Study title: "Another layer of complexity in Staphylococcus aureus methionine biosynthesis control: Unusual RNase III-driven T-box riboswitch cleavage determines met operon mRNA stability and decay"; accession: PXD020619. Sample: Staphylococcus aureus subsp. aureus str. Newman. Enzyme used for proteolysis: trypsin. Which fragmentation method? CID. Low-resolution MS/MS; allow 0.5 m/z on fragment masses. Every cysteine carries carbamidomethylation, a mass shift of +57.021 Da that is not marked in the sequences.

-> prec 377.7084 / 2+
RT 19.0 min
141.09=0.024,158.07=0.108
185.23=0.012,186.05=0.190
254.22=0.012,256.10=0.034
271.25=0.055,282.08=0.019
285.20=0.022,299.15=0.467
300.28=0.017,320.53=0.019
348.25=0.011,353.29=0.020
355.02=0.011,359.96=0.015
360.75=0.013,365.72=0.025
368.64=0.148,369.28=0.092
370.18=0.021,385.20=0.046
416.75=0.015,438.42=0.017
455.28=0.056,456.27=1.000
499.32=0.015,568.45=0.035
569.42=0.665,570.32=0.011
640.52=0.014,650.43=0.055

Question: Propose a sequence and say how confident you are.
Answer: NAIAEAR[Label:13C(6)15N(4)] (confidence 99%)

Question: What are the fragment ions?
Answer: 456.27 -> y4+, 569.42 -> y5+, 299.15 -> b3+, 186.05 -> b2+, 368.64 -> parent-H2O++, 158.07 -> a2+, 271.25 -> a3+, 385.20 -> y3+, 256.10 -> y2+, 285.20 -> y5++, 370.18 -> b4+